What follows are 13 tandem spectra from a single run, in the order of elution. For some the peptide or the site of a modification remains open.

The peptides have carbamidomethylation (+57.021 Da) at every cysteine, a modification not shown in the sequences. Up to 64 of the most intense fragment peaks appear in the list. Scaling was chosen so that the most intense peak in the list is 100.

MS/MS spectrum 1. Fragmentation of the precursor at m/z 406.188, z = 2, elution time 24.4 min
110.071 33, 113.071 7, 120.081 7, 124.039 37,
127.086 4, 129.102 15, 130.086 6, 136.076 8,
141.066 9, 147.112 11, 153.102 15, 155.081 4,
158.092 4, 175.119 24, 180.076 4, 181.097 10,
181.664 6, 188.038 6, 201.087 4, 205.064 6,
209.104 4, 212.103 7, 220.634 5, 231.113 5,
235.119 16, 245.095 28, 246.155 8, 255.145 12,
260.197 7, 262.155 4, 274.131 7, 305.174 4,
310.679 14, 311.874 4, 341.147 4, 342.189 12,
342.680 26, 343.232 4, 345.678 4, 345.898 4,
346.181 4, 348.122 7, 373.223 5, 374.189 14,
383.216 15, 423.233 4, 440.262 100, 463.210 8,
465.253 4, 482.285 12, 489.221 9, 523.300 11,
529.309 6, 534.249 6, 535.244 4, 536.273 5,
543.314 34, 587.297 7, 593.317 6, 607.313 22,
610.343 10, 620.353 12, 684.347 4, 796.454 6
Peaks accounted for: {"y1 +K": 147.112, "y2 +L": 260.197, "y4 +EM[+15.9949]": 536.273, "y5 +A": 607.313, "b2 +GM[+15.9949]": 205.064, "y1-H2O": 129.102, "y1-NH3": 130.086, "y3-CH4SO": 343.232, "y5-CH4SO": 543.314, "b2-CH4SO": 141.066, "b3-CH4SO": 212.103, "b4-CH4SO": 341.147, "precursor-CH4SO^2": 374.189}
Interpretation: GM[+15.9949]AEM[+15.9949]LK
ID confidence: good
Competing matches: none
PTMs: oxidation on M2 and oxidation on M5
Backbone bonds with an ion: 4 of 6
Precursor neutral mass: 810.361 Da

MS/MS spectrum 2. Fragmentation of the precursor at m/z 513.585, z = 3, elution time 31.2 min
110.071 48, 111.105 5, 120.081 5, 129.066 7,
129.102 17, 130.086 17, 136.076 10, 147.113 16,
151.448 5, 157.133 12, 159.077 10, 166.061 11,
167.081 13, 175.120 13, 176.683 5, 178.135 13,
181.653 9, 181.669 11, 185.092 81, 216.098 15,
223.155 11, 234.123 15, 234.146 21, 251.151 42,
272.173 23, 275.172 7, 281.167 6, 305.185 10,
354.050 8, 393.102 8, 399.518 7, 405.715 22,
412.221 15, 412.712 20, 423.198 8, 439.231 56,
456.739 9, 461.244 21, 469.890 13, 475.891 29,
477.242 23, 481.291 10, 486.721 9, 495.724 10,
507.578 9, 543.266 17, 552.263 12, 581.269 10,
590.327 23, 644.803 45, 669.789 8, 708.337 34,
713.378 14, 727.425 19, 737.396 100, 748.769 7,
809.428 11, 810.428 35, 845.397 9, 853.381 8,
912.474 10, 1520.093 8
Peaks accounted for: {"y1 +K": 147.113, "y2 +S": 234.146, "y3 +A": 305.185, "y8": 708.337, "y9 +H": 845.397, "y9^2": 423.198, "y13^2": 644.803, "y14^3 +H": 475.891, "b2 +LH": 251.151, "b11^2": 552.263, "y1-H2O": 129.102, "y1-NH3": 130.086, "b11-H2O^2": 543.266, "a2": 223.155, "precursor-H2O^3": 507.578, "int. GAS": 216.098, "immonium H": 110.071}
Interpretation: LHSQLDHGGASMASK
ID confidence: firm
Competing matches: none
PTMs: none
Backbone bonds with an ion: 8 of 14
Precursor neutral mass: 1537.733 Da

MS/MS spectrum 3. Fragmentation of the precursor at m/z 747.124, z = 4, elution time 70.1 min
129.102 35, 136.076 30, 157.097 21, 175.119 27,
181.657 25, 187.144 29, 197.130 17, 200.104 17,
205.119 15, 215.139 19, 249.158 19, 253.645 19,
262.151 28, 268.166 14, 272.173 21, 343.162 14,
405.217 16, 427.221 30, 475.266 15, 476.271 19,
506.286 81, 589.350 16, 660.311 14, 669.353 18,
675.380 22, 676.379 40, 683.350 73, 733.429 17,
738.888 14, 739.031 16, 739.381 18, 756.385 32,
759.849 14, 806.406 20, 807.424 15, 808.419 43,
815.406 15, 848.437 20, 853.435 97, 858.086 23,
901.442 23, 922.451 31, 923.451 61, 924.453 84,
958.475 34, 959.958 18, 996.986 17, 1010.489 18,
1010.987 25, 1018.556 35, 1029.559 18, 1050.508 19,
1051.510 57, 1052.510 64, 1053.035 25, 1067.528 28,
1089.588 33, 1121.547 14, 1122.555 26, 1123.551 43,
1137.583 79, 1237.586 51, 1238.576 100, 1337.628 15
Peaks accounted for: {"y1 +R": 175.119, "y2 +P": 272.173, "y3^2 +H": 205.119, "y4 +P": 506.286, "y4^2": 253.645, "y5 +Y": 669.353, "y6 +S": 756.385, "y7 +P": 853.435, "y7^2": 427.221, "y11": 1137.583, "y20^3": 739.031, "y25^3": 924.453, "b2 +LT": 215.139, "b19^2": 1010.489, "b2-H2O": 197.130, "b3-H2O": 268.166, "a2": 187.144, "immonium Y": 136.076, "b19^2 iso1": 1010.987}
Interpretation: LTAEQLDGFRQEHSHVGGGLPSYPHPR
ID confidence: good
Competing matches: none
PTMs: none
Backbone bonds with an ion: 11 of 26
Precursor neutral mass: 2984.467 Da

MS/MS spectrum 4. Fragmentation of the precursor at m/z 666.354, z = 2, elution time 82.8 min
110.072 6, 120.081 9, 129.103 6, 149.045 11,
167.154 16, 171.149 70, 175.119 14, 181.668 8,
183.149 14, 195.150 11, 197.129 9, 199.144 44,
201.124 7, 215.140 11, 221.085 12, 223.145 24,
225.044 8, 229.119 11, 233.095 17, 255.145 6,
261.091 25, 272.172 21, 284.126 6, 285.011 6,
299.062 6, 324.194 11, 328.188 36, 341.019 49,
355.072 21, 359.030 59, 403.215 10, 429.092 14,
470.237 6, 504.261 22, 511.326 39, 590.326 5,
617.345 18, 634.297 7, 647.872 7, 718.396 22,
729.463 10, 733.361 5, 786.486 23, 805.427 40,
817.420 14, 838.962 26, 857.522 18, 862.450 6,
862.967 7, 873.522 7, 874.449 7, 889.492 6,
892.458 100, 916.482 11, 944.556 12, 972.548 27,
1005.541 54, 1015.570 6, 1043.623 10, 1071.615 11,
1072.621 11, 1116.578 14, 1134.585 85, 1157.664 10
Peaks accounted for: {"y1 +R": 175.119, "y7": 729.463, "y8 +G": 786.486, "y9 +A": 857.522, "y10 +D": 972.548, "y11 +V": 1071.615, "b2 +ME": 261.091, "a2": 233.095, "y11 iso1": 1072.621}
Interpretation: MEVDAGGATVLLR
ID confidence: good
Competing matches: none
PTMs: none
Backbone bonds with an ion: 6 of 12
Precursor neutral mass: 1330.693 Da

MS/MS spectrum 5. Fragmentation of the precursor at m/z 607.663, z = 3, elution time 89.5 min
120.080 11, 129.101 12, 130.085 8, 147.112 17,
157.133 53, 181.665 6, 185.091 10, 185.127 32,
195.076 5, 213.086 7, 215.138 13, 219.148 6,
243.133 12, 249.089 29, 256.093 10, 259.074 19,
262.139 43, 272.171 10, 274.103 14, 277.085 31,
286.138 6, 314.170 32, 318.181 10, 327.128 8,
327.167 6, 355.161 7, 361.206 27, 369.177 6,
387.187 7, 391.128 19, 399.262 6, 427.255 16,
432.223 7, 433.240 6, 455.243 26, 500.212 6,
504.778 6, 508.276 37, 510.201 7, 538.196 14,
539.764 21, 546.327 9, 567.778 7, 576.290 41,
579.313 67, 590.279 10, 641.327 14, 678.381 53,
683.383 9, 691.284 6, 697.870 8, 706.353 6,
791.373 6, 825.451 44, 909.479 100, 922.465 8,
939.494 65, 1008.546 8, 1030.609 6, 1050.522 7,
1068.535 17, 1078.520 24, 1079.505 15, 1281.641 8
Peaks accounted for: {"y1 +K": 147.112, "y5": 433.240, "y6 +L": 546.327, "y7 +H": 683.383, "y9 +PE": 909.479, "y9^2": 455.243, "y10 +V": 1008.546, "y10^2": 504.778, "y13 +GDT": 1281.641, "y13^2": 641.327, "y14^2 +L": 697.870, "b2 +AL": 185.127, "b3 +E": 314.170, "b4 +I": 427.255, "y1-H2O": 129.101, "y1-NH3": 130.085, "a2": 157.133, "a4": 399.262, "int. GDT-H2O": 256.093, "int. GDT": 274.103, "int. LGD": 286.138, "int. LGDT": 387.187}
Interpretation: ALEILGDTVPEHLASAGK
ID confidence: firm
Competing matches: none
PTMs: none
Backbone bonds with an ion: 10 of 17
Precursor neutral mass: 1819.967 Da

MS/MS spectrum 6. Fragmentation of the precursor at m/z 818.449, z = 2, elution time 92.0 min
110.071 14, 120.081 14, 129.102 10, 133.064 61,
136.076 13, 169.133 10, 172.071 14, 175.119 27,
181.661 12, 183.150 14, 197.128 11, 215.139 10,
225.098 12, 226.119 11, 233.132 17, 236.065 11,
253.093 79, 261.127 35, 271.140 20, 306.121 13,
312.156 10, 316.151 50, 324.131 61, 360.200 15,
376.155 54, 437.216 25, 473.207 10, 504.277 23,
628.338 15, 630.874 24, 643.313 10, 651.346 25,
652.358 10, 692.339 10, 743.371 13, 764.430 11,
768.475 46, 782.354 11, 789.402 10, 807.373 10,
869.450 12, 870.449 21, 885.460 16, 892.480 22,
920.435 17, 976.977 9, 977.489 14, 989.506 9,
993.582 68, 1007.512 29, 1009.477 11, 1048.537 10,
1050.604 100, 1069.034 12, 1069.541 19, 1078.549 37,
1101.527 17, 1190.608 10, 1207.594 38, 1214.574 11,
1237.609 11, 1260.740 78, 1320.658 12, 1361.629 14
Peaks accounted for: {"y1 +R": 175.119, "y4 +AGG": 360.200, "y8": 768.475, "y11 +PGA": 993.582, "y12 +G": 1050.604, "y14 +PL": 1260.740, "y14^2": 630.874, "b2 +M[+15.9949]L": 261.127, "b3 +D": 376.155, "b4 +P": 473.207, "b6 +LG": 643.313, "b2-CH4SO": 197.128, "b3-CH4SO": 312.156, "a2": 233.132, "int. PGA": 226.119}
Interpretation: M[+15.9949]LDPLGPGAPVLVAGGR
ID confidence: firm
Competing matches: none
PTMs: oxidation on M1
Backbone bonds with an ion: 8 of 16
Precursor neutral mass: 1634.883 Da
Probable second peptide in the scan: DHAILGNIGHFDNEIDM[+15.9949]AGLER/3 at m/z 818.39, with b2 253.093, b3 324.131, b4 437.216, y6 692.339, y7 807.373

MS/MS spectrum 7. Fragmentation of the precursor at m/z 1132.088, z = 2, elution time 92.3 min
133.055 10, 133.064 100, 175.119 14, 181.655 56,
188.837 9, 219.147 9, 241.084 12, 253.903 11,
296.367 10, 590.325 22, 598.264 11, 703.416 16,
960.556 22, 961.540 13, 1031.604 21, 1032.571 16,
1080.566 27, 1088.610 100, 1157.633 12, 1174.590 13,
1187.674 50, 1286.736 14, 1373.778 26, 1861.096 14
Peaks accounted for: {"y1 +R": 175.119, "y6": 590.325, "y7 +I": 703.416, "y10 +GSI": 960.556, "y11 +A": 1031.604, "y12 +G": 1088.610, "y13 +V": 1187.674, "y14 +V": 1286.736, "y15 +S": 1373.778, "a2": 219.147}
Interpretation: FVNGGSAQESVVGAGSIISAASVR
ID confidence: good
Competing matches: none
PTMs: none
Backbone bonds with an ion: 9 of 23
Precursor neutral mass: 2262.161 Da

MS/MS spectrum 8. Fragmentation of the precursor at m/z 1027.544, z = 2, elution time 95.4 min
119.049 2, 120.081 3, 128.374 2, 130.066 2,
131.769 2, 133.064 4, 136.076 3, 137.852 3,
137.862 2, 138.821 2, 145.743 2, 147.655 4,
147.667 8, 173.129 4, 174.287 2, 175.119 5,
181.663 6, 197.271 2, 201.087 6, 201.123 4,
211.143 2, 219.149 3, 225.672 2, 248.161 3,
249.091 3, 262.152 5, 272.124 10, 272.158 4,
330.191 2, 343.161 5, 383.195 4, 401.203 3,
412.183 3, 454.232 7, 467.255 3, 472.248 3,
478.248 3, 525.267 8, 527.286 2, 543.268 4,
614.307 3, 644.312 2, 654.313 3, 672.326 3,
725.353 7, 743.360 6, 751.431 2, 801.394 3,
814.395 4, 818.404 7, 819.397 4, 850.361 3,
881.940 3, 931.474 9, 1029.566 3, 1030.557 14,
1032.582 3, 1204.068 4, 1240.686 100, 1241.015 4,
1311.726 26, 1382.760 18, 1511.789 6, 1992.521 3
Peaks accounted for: {"y1 +R": 175.119, "y8": 818.404, "y9 +I": 931.474, "y10 +V": 1030.557, "y12 +PI": 1240.686, "y13 +A": 1311.726, "y14 +A": 1382.760, "y15 +E": 1511.789, "b2 +SL": 201.123, "b3 +A": 272.158, "b4 +E": 401.203, "b5 +A": 472.248, "b6 +A": 543.268, "b7 +E": 672.326, "b8 +A": 743.360, "b9 +A": 814.395, "y6-NH3": 527.286, "b4-H2O": 383.195, "b5-H2O": 454.232, "b6-H2O": 525.267, "b7-H2O": 654.313, "b8-H2O": 725.353, "a2": 173.129, "int. AE": 201.087, "int. PI": 211.143, "int. AEA": 272.124, "int. AEAA": 343.161}
Interpretation: SLAEAAEAAPIVINCAGLGAR
ID confidence: firm
Competing matches: none
PTMs: only the fixed ones
Backbone bonds with an ion: 12 of 20
Precursor neutral mass: 2053.073 Da

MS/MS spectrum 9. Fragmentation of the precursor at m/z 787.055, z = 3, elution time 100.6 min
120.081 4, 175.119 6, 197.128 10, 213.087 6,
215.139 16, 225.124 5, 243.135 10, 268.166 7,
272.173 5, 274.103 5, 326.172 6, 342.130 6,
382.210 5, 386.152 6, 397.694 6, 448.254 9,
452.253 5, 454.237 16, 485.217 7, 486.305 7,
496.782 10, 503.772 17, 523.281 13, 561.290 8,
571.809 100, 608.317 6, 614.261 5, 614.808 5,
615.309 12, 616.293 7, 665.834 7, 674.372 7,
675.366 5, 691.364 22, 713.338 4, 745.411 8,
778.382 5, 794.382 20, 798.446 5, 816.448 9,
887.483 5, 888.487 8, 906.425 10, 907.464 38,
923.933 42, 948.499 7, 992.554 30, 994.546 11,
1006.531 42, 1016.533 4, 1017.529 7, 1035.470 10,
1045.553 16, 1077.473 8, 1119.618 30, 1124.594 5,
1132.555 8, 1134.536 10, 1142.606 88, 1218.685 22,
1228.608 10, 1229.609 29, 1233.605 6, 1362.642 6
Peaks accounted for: {"y1 +R": 175.119, "y8": 906.425, "y9 +E": 1035.470, "y10 +V": 1134.536, "y11 +V": 1233.605, "y12 +E": 1362.642, "y16^2": 923.933, "b2 +LT": 215.139, "b2-H2O": 197.128, "b3-H2O": 268.166, "immonium F": 120.081}
Interpretation: LTAAGVPCQVEVVEGAFHGFDR
ID confidence: good
Competing matches: none
PTMs: only the fixed ones
Backbone bonds with an ion: 8 of 21
Precursor neutral mass: 2358.143 Da
Probable second peptide in the scan: SHGLNVADLVLVPPGSIPTTTSGK/3 at m/z 787.43, with b6 608.317, y7 691.364, b8 794.382, b9 907.464, y10 948.499, b10 1006.531, y11 1045.553, b11 1119.618, y12 1142.606, b12 1218.685

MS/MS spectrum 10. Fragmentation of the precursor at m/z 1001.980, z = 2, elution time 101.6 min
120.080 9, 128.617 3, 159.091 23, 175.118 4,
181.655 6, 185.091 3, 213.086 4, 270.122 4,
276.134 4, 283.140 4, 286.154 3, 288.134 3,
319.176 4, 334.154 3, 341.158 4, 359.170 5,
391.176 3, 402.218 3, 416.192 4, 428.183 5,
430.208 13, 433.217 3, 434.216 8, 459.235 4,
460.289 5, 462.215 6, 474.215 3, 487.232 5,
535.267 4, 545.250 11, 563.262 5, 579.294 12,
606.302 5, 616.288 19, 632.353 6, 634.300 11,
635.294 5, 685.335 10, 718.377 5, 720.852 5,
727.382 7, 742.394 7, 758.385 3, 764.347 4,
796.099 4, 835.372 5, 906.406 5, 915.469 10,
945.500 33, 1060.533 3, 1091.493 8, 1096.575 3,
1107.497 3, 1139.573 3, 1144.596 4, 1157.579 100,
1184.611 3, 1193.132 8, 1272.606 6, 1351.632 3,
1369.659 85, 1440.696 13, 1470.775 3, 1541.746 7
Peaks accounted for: {"y1 +R": 175.118, "y4 +ALT": 460.289, "y6 +EE": 718.377, "y9 +GGI": 945.500, "y10 +D": 1060.533, "y11 +P": 1157.579, "y11^2": 579.294, "y12 +D": 1272.606, "y13 +P": 1369.659, "y13^2": 685.335, "y14 +A": 1440.696, "y14^2": 720.852, "y15 +T": 1541.746, "b3 +AGF": 276.134, "b4 +W": 462.215, "b5 +T": 563.262, "b6 +A": 634.300, "y11-H2O": 1139.573, "b5-H2O": 545.250, "b6-H2O": 616.288, "a4": 434.216, "a5": 535.267, "a6": 606.302, "int. PD-CO": 185.091, "int. PD": 213.086, "int. WT-H2O": 270.122, "int. WT": 288.134, "int. FW": 334.154, "int. WTA-H2O": 341.158, "int. WTA": 359.170, "int. GFW": 391.176, "immonium F": 120.080, "immonium W": 159.091}
Interpretation: AGFWTAPDPDGGIEEALTR
ID confidence: firm
Competing matches: none
PTMs: none
Backbone bonds with an ion: 11 of 18
Precursor neutral mass: 2001.945 Da

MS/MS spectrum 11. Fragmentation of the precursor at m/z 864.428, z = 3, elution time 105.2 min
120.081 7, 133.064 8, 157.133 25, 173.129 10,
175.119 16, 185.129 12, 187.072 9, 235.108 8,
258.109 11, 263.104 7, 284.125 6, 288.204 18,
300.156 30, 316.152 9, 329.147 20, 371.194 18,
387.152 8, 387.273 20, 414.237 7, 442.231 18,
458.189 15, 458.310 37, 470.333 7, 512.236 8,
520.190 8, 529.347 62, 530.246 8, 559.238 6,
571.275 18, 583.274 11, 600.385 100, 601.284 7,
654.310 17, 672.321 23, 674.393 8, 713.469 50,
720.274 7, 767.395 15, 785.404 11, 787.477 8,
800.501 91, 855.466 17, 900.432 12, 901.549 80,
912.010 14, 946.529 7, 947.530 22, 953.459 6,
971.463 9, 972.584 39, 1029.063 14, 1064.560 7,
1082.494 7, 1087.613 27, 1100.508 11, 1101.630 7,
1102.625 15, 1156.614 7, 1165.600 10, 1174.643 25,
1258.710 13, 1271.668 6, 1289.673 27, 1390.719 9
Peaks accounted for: {"y1 +R": 175.119, "y2 +L": 288.204, "y3 +V": 387.273, "y4 +A": 458.310, "y5 +A": 529.347, "y6 +A": 600.385, "y7 +L": 713.469, "y8 +S": 800.501, "y9 +T": 901.549, "y10 +A": 972.584, "y11 +D": 1087.613, "y12 +S": 1174.643, "y13 +D": 1289.673, "y14 +T": 1390.719, "b2 +AI": 185.129, "b3 +D": 300.156, "b4 +A": 371.194, "b5 +A": 442.231, "b6 +E": 571.275, "b7 +T": 672.321, "b8 +L": 785.404, "b9 +D": 900.432, "b10 +A": 971.463, "b11 +E": 1100.508, "y13-H2O": 1271.668, "b7-H2O": 654.310, "b8-H2O": 767.395, "b10-H2O": 953.459, "b11-H2O": 1082.494, "a2": 157.133, "a5": 414.237, "int. DA": 187.072, "int. DAA": 258.109, "int. DAAE": 387.152}
Interpretation: AIDAAETLDAETTDSDATSLAAAVLR
ID confidence: firm
Competing matches: none
PTMs: none
Backbone bonds with an ion: 24 of 25
Precursor neutral mass: 2590.262 Da

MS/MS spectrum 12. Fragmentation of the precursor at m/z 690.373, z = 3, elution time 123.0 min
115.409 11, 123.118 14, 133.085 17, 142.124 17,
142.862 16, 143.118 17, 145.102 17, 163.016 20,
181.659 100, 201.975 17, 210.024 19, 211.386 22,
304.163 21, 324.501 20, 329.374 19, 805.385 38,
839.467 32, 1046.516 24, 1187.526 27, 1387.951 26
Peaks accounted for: {"y2 +ER": 304.163, "y6": 805.385, "y8 +LQ": 1046.516, "b9": 839.467, "a2": 143.118}
Interpretation: AVIDQAAAVAILQSWLDER
ID confidence: tentative
Competing matches: none
Precursor neutral mass: 2068.097 Da

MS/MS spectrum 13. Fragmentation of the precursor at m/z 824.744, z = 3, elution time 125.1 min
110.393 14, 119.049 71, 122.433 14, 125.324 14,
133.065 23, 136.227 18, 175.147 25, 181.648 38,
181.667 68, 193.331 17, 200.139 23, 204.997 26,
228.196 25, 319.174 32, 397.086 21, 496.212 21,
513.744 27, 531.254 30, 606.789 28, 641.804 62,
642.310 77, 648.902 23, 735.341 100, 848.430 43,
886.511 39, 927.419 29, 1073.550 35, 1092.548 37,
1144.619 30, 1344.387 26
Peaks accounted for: {"y3 +SGR": 319.174, "y5 +PD": 531.254, "y7 +GF": 735.341, "y8 +L": 848.430, "b12": 927.419, "y11-H2O": 1073.550}
Interpretation: SGDGPGGASVAAVANAVATALGFPDSGR
ID confidence: tentative
Competing matches: none
Precursor neutral mass: 2471.210 Da

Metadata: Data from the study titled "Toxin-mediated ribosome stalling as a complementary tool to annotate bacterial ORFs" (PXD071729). The sample originates from Mycobacterium tuberculosis H37Rv. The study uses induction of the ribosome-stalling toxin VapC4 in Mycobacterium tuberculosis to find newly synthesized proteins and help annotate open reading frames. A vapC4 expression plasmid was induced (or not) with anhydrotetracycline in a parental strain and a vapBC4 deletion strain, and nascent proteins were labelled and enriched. Proteins were digested with trypsin. The data come from Orbitrap Eclipse.